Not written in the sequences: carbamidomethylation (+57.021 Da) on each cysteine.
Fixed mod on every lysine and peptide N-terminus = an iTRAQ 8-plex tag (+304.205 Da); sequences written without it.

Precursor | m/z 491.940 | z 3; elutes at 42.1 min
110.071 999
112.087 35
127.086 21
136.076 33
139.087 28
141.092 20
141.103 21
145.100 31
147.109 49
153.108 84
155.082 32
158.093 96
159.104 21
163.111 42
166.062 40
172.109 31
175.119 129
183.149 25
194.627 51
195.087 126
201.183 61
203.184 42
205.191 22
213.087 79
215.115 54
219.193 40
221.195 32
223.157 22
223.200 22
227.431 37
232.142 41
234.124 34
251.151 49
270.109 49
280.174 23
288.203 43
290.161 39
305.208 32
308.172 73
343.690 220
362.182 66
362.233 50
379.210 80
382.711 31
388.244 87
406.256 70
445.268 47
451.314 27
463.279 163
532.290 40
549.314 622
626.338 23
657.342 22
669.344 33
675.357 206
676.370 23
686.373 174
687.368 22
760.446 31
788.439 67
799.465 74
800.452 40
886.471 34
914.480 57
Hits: {"TGPN(+0.98)LHGLFGR": "high, 99%"}
Modified residues: deamidation on N4
Elemental formula: C59[13C]7H104N19[15N]O18
Measured neutral mass: 1472.798 Da
Assignments: 110.071 (imm H) | 112.087 (imm R-NH3) | 127.086 (int(GP-CO)) | 155.082 (int(GP)) | 158.093 (y1-NH3) | 175.119 (y1) | 195.087 (int(HG)) | 213.087 (int(PN(+0.98))) | 215.115 (y2-NH3) | 223.157 (int(LH-CO)) | 232.142 (y2) | 251.151 (int(LH)) | 270.109 (int(GPN(+0.98))) | 308.172 (int(LHG)) | 343.690 (y6++) | 362.182 (y3-NH3) | 379.210 (y3) | 406.256 (b1) | 445.268 (b2-H2O) | 463.279 (b2) | 532.290 (y5-NH3) | 549.314 (y5) | 657.342 (b4-H2O) | 669.344 (y6-NH3) | 675.357 (b4) | 686.373 (y6) | 760.446 (a5) | 788.439 (b5) | 799.465 (y7) | 914.480 (y8)

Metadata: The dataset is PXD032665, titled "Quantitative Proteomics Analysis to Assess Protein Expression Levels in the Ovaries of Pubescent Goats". Sample: Capra hircus. Conditions of this sample: strain: Anhui white goat; material: ovary; itraq mix: prepubertal and pubertal ovaries. Proteolysis was carried out with trypsin. Acquired on Q Exactive HF.